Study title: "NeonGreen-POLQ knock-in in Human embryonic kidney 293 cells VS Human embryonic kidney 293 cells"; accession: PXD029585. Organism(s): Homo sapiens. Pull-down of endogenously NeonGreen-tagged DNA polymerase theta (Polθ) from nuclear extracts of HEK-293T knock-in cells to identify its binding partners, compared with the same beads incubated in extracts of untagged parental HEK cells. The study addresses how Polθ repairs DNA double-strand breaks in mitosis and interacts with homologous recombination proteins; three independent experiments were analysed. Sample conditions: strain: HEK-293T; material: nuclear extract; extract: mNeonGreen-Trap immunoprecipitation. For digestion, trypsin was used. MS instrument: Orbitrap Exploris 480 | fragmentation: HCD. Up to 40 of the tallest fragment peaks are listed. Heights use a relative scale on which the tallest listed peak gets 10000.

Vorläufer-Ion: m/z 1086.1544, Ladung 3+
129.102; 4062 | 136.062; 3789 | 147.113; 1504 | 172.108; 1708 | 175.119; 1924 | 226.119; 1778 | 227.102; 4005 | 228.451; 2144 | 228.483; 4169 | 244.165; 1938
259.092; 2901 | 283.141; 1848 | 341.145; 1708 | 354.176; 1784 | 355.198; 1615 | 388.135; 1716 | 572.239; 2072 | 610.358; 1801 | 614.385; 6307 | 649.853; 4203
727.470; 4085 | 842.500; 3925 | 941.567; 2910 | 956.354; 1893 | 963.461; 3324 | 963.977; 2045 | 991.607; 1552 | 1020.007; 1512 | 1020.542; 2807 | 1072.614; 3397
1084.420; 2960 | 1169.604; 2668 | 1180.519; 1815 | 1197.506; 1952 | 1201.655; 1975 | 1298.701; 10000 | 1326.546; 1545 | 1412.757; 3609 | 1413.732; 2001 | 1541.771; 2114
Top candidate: AGPGADNGEEGEIEEEMENPEMVDLPEKLK
Confidence in the match: 0.99
Modified residues: none
Elemental formula: C135H214N34O55S2
Precursor mass error: -0.7 ppm
Bond coverage: 16 of 29
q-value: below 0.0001
Protein match: Metastasis-associated protein MTA1 (MTA1, Q13330)
Order taken from the database: A1-P3, D6-E12, E15-M17, P26-L29
Assignments:
129.102; 4062 = y1-H2O | 136.062; 3789 = ? | 147.113; 1504 = y1 | 172.108; 1708 = ? | 175.119; 1924 = ? | 226.119; 1778 = b3 | 227.102; 4005 = int. PE | 228.451; 2144 = ? | 228.483; 4169 = ? | 244.165; 1938 = ?
259.092; 2901 = int. EE | 283.141; 1848 = b4 | 341.145; 1708 = int. ENP | 354.176; 1784 = b5 | 355.198; 1615 = int. PEK | 388.135; 1716 = int. EEE | 572.239; 2072 = int. PEMVD | 610.358; 1801 = ? | 614.385; 6307 = y5 | 649.853; 4203 = y11 2+
727.470; 4085 = y6 | 842.500; 3925 = y7 | 941.567; 2910 = y8 | 956.354; 1893 = ? | 963.461; 3324 = ? | 963.977; 2045 = ? | 991.607; 1552 = ? | 1020.007; 1512 = ? | 1020.542; 2807 = ? | 1072.614; 3397 = y9
1084.420; 2960 = b12 | 1169.604; 2668 = ? | 1180.519; 1815 = ? | 1197.506; 1952 = b13 | 1201.655; 1975 = y10 | 1298.701; 10000 = y11 | 1326.546; 1545 = b14 | 1412.757; 3609 = y12 | 1413.732; 2001 = ? | 1541.771; 2114 = y13